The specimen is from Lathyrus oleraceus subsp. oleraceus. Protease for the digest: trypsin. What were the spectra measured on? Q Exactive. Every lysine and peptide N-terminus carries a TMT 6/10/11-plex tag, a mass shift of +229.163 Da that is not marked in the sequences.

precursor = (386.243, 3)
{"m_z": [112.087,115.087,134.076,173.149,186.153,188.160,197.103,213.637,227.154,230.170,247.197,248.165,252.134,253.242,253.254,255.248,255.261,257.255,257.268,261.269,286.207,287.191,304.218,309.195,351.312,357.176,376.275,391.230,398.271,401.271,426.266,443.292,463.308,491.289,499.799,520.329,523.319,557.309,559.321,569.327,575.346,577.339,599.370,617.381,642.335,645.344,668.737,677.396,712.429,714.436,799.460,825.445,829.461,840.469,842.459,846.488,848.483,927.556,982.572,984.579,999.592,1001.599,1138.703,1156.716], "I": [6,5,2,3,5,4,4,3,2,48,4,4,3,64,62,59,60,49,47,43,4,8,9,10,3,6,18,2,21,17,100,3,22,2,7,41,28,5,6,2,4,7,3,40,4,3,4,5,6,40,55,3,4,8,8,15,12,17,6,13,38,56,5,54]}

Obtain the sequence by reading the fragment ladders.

The precursor sits at m/z 386.243 with charge 3+, so the neutral mass is 1155.707 Da.

Starting from water plus a proton (19.018), the y series reads from the C-terminus:
y1 376.275: +357.257 = K(+229.16)
y2 463.308: +87.033 = S
y3 520.329: +57.021 = G
y4 617.381: +97.052 = P
y5 714.436: +97.055 = P
Last y ion to whole peptide (MH+): 442.28 = tentatively G + R, or N + V, after taking off the terminal +229.16, order unknown

b ladder, read from the N-terminal end, beginning with a proton (1.007):
b1 287.191: +286.184 = G with the terminal +229.16
b2 443.292: +156.101 = R

The peptide that matches is GRPPGSK, with a calculated mass of 1155.713 Da.

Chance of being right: 90%
Fragment annotation:
| m/z | ion |
|---|---|
| 426.27 | b2-NH3 |
| 1156.72 | precursor |
| 230.17 | tag ion |
| 520.33 | y3 |
| 714.44 | y5 |
| 617.38 | y4 |
| 523.32 | b3-NH3 |
| 463.31 | y2 |
| 376.28 | y1 |
| 309.20 | y4++ |
| 287.19 | b1 |
| 112.09 | imm R-NH3 |
| 677.40 | b5-NH3 |
| 213.64 | b2-NH3++ |
| 599.37 | y4-H2O |
| 252.13 | internal PPG |
| 443.29 | b2 |
| 391.23 | b6++ |